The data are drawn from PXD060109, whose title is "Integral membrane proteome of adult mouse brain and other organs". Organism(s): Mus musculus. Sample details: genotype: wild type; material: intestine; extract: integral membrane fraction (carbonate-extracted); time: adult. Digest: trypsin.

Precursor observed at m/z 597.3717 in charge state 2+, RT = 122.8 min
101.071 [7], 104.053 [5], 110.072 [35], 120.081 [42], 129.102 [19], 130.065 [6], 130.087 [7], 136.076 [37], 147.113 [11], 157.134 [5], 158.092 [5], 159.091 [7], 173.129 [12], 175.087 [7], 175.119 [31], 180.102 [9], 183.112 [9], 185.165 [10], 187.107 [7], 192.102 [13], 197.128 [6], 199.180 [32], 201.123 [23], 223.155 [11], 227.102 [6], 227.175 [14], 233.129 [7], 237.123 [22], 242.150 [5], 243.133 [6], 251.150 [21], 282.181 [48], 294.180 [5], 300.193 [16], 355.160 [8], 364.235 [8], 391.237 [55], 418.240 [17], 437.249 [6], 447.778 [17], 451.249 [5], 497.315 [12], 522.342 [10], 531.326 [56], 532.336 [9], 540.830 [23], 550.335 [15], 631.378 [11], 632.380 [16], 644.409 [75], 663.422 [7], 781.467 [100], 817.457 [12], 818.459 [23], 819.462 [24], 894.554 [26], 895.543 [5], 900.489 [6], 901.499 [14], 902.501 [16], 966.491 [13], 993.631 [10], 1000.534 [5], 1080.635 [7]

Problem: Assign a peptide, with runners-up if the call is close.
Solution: ISVIHLITAAR, 99%

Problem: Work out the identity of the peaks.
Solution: y7 781.467; y6 644.409; y5 531.326; y7++ 391.237; b3-H2O 282.181; immonium H 110.072; internal LI-CO 199.180; y1 175.119; y8 894.554; y10++ 540.830; b2 201.123; internal IH 251.150; y8++ 447.778; y4 418.240; b3 300.193; b5 550.335; internal LI 227.175; y9++ 497.315; a2 173.129; internal IH-CO 223.155; y9 993.631; a5 522.342; b2-H2O 183.112; internal IHL 364.235; b6 663.422; internal SV 187.107; internal SVIH 437.249; y1-NH3 158.092

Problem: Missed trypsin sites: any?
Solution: Zero missed sites.

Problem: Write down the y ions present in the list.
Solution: y1, y4, y5, y6, y7, y8, y9 and y10.